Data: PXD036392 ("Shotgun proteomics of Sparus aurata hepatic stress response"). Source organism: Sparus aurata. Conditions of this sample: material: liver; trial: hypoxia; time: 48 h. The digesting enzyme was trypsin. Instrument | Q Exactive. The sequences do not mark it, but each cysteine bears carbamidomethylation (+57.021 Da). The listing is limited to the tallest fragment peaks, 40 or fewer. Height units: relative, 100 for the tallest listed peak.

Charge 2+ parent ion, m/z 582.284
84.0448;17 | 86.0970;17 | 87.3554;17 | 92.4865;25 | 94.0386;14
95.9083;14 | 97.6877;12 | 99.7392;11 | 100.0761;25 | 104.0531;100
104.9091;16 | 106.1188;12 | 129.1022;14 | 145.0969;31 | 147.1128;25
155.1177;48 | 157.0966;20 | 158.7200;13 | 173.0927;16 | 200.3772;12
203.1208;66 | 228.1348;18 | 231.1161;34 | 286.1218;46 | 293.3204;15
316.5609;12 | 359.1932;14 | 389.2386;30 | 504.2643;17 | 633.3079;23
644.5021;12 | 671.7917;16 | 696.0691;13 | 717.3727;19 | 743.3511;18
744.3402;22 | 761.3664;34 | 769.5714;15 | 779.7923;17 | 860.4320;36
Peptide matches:
- ATMVQEDLEK | 0.99
Molecular formula: C48H82N12O19S | Calculated mass: 1162.5540 Da | Matched intensity: 60% | Backbone bonds with an ion: 7 of 9 | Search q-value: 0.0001 | Source protein: Moesin a (MSN, A0A671WQX7) | Observed mass: 1162.553 Da | Residues the ladder does not order: A1-T2, L8-E9
Explained peaks:
84.0448;17 = imm(E-H2O) | 86.0970;17 = imm(L/I) | 87.3554;17 = unknown | 92.4865;25 = unknown | 94.0386;14 = unknown
95.9083;14 = unknown | 97.6877;12 = unknown | 99.7392;11 = unknown | 100.0761;25 = unknown | 104.0531;100 = imm(M)
104.9091;16 = unknown | 106.1188;12 = unknown | 129.1022;14 = y1-H2O | 145.0969;31 = a2 | 147.1128;25 = y1
155.1177;48 = unknown | 157.0966;20 = unknown | 158.7200;13 = unknown | 173.0927;16 = b2 | 200.3772;12 = unknown
203.1208;66 = internal MV-CO | 228.1348;18 = internal VQ | 231.1161;34 = internal MV | 286.1218;46 = b3-H2O | 293.3204;15 = unknown
316.5609;12 = unknown | 359.1932;14 = unknown | 389.2386;30 = y3 | 504.2643;17 = y4 | 633.3079;23 = y5
644.5021;12 = unknown | 671.7917;16 = unknown | 696.0691;13 = unknown | 717.3727;19 = unknown | 743.3511;18 = y6-H2O
744.3402;22 = y6-NH3 | 761.3664;34 = y6 | 769.5714;15 = unknown | 779.7923;17 = unknown | 860.4320;36 = y7